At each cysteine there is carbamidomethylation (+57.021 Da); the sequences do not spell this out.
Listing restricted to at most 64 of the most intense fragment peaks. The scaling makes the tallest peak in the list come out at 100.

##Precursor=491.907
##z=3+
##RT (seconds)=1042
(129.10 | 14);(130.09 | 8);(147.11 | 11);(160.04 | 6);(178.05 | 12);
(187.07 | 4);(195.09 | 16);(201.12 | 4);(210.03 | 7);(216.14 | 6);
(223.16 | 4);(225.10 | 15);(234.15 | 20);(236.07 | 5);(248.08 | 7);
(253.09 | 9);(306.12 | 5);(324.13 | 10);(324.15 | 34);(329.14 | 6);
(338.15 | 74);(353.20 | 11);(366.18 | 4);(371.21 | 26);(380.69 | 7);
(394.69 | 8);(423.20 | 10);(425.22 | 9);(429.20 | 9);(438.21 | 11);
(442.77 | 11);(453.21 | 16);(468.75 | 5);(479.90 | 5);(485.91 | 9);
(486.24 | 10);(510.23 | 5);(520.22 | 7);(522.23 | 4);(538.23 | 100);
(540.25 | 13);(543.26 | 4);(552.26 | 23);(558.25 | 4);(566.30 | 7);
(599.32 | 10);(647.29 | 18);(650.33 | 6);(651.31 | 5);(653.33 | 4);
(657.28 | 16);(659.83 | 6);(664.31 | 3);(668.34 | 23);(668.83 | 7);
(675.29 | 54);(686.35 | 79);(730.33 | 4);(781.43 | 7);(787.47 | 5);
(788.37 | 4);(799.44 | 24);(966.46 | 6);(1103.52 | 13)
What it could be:
1. HGEVDHISLDHSK (prob. 99%)
Mods: none; Molecular formula: C62H96N20O22; Theoretical neutral mass: 1472.7008 Da; Cleavages seen: 12 of 12; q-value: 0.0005; Precursor neutral mass: 1472.699 Da; Stretches of unproven order: none
Ion assignments:
y1: 147.11
y2: 234.15
y3: 371.21
y4: 486.24
y5: 599.32
y6: 686.35
y7: 799.44
y8²⁺: 468.75
y12²⁺: 668.83
b2: 195.09
b3: 324.13
b4: 423.20
b5: 538.23
b6: 675.29
b6²⁺: 338.15
b7: 788.37
b7²⁺: 394.69
b8²⁺: 438.21
b10: 1103.52
b10²⁺: 552.26
b12²⁺: 664.31
y1-H2O: 129.10
y1-NH3: 130.09
y2-H2O: 216.14
y3-H2O: 353.20
y6-H2O: 668.34
y7-H2O: 781.43
y12-H2O²⁺: 659.83
b3-H2O: 306.12
b5-H2O: 520.22
b6-H2O: 657.28
b6-H2O²⁺: 329.14
b8-H2O²⁺: 429.20
b10-H2O²⁺: 543.26
a5: 510.23
a6: 647.29
p-H2O³⁺: 485.91
internal GE: 187.07
internal IS: 201.12
internal HS: 225.10
internal DH: 253.09
internal DHI: 366.18
internal DHIS: 453.21

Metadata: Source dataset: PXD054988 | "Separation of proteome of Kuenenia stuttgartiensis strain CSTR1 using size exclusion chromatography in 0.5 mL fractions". Sample: Candidatus Kuenenia stuttgartensis. Sample details: run type: fraction series; strain: CSTR1; material: cell extract; extract: size exclusion fraction F17 (0.5 mL); fraction: F17. Proteolysis: trypsin. Peptides were fragmented with HCD and the spectra were recorded on Orbitrap Fusion.